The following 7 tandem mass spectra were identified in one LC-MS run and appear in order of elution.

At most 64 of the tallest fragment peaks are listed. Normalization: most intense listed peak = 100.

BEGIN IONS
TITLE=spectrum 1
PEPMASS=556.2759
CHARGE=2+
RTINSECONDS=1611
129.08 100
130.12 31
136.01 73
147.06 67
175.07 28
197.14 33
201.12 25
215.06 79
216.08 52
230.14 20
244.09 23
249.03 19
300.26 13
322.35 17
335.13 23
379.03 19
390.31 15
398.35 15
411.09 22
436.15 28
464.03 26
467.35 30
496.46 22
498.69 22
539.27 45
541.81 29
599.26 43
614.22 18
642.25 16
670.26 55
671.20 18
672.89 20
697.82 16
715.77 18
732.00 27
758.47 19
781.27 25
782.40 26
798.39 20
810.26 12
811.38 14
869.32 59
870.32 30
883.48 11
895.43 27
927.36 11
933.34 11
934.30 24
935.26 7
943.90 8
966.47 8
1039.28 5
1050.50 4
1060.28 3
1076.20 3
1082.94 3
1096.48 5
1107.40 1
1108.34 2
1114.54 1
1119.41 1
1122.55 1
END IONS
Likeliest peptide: EIAQAYTGMK 98%
PTMs: none
Elemental formula: C48H78N12O16S
Measured neutral mass: 1110.537 Da
Assignments: {"129.08": "y1-H2O+", "136.01": "imm Y", "147.06": "y1+", "215.06": "a2+", "300.26": "y5++", "335.13": "y3+", "436.15": "y4+", "599.26": "y5+", "670.26": "y6+", "671.20": "y6+ isotope", "781.27": "y7-NH3+", "798.39": "y7+", "869.32": "y8+", "870.32": "y8+ isotope"}

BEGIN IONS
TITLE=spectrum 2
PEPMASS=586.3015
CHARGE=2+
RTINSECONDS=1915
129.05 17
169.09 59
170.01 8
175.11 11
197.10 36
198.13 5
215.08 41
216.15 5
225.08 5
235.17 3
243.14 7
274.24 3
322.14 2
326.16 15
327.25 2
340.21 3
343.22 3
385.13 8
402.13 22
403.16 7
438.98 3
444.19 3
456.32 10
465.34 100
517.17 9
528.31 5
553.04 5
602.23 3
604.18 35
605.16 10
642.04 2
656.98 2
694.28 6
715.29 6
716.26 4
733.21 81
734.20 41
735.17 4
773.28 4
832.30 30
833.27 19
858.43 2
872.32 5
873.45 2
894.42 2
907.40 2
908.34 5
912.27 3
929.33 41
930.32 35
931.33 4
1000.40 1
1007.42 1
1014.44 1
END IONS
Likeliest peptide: ELPVESDGAVR 99%
PTMs: none
Elemental formula: C49H82N14O19
Measured neutral mass: 1170.588 Da
Assignments: {"175.11": "y1+", "215.08": "a2+", "225.08": "b2-H2O+", "243.14": "b2+", "322.14": "b3-H2O+", "340.21": "b3+", "385.13": "y4-NH3+", "402.13": "y4+", "403.16": "y4+ isotope", "456.32": "y9-H2O++", "465.34": "y9++", "517.17": "y5+", "604.18": "y6+", "605.16": "y6+ isotope", "715.29": "y7-H2O+", "733.21": "y7+", "734.20": "y7+ isotope", "832.30": "y8+", "833.27": "y8+ isotope", "912.27": "y9-NH3+", "929.33": "y9+"}

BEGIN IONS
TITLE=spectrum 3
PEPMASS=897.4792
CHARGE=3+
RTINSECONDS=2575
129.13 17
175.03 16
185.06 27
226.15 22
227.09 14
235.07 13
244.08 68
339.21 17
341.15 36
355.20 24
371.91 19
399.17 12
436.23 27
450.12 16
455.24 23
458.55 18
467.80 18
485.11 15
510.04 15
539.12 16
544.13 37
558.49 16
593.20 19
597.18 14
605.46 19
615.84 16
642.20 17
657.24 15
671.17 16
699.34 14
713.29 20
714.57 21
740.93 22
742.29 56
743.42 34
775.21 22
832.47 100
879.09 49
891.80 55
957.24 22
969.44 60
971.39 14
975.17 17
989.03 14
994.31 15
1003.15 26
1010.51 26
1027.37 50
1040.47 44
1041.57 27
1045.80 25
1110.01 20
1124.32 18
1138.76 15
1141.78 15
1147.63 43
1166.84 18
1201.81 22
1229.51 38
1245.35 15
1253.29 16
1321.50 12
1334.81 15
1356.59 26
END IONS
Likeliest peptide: (+42.01)-AASSNALNKQPPIQSTAGAVPVRNEK 99%
PTMs: acetylation on the N-terminus
Elemental formula: C114H192N36O39
Measured neutral mass: 2689.416 Da
Assignments: {"185.06": "b2+", "244.08": "a3+", "450.12": "b9++", "544.13": "b6+", "657.24": "b7+", "742.29": "y6+", "743.42": "y6+ isotope", "832.47": "y16++", "969.44": "y9+", "975.17": "b20++", "1027.37": "b10+", "1040.47": "y10+", "1041.57": "y10+ isotope", "1110.01": "y21++", "1124.32": "b11+", "1166.84": "y22++", "1356.59": "y13+"}

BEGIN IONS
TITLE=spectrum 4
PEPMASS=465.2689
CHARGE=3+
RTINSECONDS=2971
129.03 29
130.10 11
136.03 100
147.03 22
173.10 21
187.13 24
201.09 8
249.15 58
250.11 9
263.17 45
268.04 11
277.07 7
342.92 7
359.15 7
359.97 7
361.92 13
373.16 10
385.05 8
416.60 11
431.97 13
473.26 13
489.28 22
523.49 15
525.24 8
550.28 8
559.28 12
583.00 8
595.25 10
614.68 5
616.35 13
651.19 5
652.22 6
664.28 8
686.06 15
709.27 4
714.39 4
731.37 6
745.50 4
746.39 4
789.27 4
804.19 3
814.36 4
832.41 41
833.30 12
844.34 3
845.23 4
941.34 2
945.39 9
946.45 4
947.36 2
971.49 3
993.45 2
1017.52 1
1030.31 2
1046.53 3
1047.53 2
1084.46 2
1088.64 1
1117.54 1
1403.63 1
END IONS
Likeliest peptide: YIATITDKDLLK 99%
PTMs: none
Elemental formula: C64H108N14O20
Measured neutral mass: 1392.785 Da
Assignments: {"129.03": "y1-H2O+", "136.03": "imm Y", "147.03": "y1+", "187.13": "y3++", "249.15": "a2+", "277.07": "b2+", "373.16": "y3+", "416.60": "y7++", "473.26": "y8++", "550.28": "y10-H2O++", "616.35": "y5+", "714.39": "y6-NH3+", "731.37": "y6+", "814.36": "y7-H2O+", "832.41": "y7+", "833.30": "y7+ isotope", "945.39": "y8+", "946.45": "y8+ isotope", "1046.53": "y9+", "1047.53": "y9+ isotope", "1117.54": "y10+"}

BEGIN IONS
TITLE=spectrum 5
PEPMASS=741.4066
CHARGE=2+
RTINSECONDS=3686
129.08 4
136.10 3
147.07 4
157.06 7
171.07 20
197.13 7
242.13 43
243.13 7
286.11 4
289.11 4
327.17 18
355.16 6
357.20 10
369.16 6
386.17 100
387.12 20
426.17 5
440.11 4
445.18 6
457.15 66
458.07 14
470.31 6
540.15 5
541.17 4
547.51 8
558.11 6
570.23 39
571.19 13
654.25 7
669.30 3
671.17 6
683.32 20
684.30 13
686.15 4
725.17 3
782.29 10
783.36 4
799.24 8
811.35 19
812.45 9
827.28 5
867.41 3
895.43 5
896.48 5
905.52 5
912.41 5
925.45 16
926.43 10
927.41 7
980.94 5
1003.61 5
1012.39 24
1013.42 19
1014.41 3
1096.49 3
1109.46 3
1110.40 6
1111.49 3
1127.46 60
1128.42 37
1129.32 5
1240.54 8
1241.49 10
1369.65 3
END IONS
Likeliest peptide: LGAIDSNQLLAPGGR 99%
PTMs: none
Elemental formula: C63H108N20O21
Measured neutral mass: 1480.799 Da
Assignments: {"157.06": "y1-H2O+", "171.07": "b2+", "242.13": "b3+", "289.11": "y3+", "327.17": "a4+", "355.16": "b4+", "369.16": "y4-NH3+", "386.17": "y4+", "387.12": "y4+ isotope", "440.11": "y5-NH3+", "457.15": "y5+", "458.07": "y5+ isotope", "470.31": "b5+", "540.15": "b6-NH3+", "570.23": "y6+", "571.19": "y6+ isotope", "654.25": "b7-NH3+", "671.17": "b7+", "683.32": "y7+", "782.29": "b8-NH3+", "783.36": "b8-NH3+ isotope", "799.24": "b8+", "811.35": "y8+", "812.45": "y8+ isotope", "895.43": "b9-NH3+", "912.41": "b9+", "925.45": "y9+", "926.43": "y9+ isotope", "1012.39": "y10+", "1013.42": "y10+ isotope", "1096.49": "b11+", "1109.46": "y11-H2O+", "1110.40": "y11-NH3+", "1111.49": "y11-NH3+ isotope", "1127.46": "y11+", "1128.42": "y11+ isotope", "1240.54": "y12+"}

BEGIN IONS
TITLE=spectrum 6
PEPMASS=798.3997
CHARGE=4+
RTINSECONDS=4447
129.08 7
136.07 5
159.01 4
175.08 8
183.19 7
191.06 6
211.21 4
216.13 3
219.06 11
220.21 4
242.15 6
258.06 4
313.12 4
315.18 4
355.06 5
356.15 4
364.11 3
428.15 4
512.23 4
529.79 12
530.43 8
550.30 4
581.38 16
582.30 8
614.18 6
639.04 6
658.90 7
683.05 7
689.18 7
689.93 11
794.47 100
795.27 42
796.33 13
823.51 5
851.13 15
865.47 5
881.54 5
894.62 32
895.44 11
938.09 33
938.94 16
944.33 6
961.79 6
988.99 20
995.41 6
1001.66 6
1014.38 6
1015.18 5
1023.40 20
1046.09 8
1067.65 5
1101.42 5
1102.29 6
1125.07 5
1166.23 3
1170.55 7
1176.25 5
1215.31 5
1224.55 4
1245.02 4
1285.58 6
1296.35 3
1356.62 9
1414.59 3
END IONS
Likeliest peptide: FAPEHTIFASNTSSLPITDIANSTTRQDR 99%
PTMs: none
Elemental formula: C137H216N40O48
Measured neutral mass: 3189.570 Da
Assignments: {"175.08": "y1+", "191.06": "a2+", "219.06": "b2+", "581.38": "y10++", "794.47": "y14++", "851.13": "y15++ or b16++", "894.62": "y16++", "938.09": "y17++", "988.99": "y18++", "1014.38": "b9+", "1101.42": "b10+"}

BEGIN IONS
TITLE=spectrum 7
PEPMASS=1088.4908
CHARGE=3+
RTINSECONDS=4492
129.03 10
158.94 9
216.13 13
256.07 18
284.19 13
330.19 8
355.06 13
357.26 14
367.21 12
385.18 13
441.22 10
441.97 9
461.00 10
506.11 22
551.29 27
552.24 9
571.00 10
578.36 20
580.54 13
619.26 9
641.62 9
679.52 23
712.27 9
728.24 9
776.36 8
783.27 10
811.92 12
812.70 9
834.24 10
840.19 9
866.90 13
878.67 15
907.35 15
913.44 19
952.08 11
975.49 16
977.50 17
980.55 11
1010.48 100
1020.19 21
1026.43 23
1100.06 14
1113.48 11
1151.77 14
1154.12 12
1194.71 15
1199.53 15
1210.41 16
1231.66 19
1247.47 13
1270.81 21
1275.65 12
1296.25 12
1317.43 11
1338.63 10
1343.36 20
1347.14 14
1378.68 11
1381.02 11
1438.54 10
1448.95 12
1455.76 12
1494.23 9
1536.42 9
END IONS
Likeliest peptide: DAPWTTGSNEKAPDMSSSEDFPSFGAPVAHK 90%
PTMs: none
Elemental formula: C142H207N37O50S
Measured neutral mass: 3262.451 Da
Assignments: {"129.03": "y1-H2O+", "256.07": "a3+", "284.19": "y2+", "355.06": "y3+", "551.29": "y5+", "552.24": "y5+ isotope", "913.44": "y9+", "1010.48": "y10+", "1347.14": "y26++"}

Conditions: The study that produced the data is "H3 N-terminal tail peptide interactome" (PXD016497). The sample was taken from Xenopus laevis. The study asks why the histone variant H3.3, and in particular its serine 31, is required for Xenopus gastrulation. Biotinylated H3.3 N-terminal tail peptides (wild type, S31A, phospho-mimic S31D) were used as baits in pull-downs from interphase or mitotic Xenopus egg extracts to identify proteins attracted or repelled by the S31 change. Conditions of this sample: material: egg extract; extract: biotinylated H3.3 N-terminal tail peptide pull-down, streptavidin beads. The digest was prepared with trypsin. Precursors were fragmented using HCD; instrument: Orbitrap Fusion. Fragment tolerance: 0.5 m/z.